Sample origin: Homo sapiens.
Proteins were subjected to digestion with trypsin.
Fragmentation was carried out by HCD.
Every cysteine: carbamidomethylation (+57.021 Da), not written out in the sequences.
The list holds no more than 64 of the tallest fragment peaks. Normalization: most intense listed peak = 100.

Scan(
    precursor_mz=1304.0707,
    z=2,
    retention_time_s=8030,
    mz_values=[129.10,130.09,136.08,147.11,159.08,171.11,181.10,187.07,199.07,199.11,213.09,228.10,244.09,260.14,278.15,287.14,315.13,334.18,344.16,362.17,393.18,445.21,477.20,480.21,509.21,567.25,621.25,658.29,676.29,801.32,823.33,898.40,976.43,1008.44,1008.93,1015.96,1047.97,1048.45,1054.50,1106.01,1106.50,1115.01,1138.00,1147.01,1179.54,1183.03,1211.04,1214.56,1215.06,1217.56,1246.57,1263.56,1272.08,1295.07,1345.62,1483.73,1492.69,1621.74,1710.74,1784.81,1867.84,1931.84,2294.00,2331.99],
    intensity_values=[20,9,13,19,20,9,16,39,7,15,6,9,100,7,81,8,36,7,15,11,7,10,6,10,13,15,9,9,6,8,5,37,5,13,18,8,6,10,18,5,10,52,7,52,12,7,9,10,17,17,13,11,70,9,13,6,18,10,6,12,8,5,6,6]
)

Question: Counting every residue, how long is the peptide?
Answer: Residues: 22.

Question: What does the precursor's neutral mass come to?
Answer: 2606.127 Da = 2 × (m/z − 1.00728).

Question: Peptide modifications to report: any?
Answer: Yes. To be listed: oxidation on M8.

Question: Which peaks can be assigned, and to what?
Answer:
* 147.11 = y1
* 278.15 = y2
* 393.18 = y3
* 480.21 = y4
* 567.25 = y5
* 898.40 = y8
* 1054.50 = y9
* 1217.56 = y10
* 1345.62 = y11
* 1492.69 = y12
* 1621.74 = y13
* 1784.81 = y14
* 1931.84 = y15
* 1147.01 = y18++
* 1211.04 = y20++
* 187.07 = b2
* 244.09 = b3
* 315.13 = b4
* 676.29 = b7
* 823.33 = b8
* 129.10 = y1-H2O
* 130.09 = y1-NH3
* 260.14 = y2-H2O
* 1867.84 = y15-CH4SO
* 1115.01 = y18-CH4SO++
* 1138.00 = y18-H2O++
* 658.29 = b7-H2O
* 159.08 = a2
* 287.14 = a4
* 1272.08 = precursor-CH4SO++
* 1295.07 = precursor-H2O++
* 171.11 = int PT-CO
* 181.10 = int PT-H2O
* 199.11 = int PT
* 344.16 = int PTY-H2O
* 362.17 = int PTY
* 509.21 = int PTYM(ox)
* 621.25 = int PSFSSD
* 801.32 = int PTYM(ox)YE
* 136.08 = immonium Y

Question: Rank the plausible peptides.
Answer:
  DAGAPTYM(ox)YEFQYRPSFSSDMK	high

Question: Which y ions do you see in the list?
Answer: y1, y2, y3, y4, y5, y8, y9, y10, y11, y12, y13, y14, y15, y18 and y20.

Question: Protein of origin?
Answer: Liver carboxylesterase 1 (CES1, P23141), residues 439 to 460.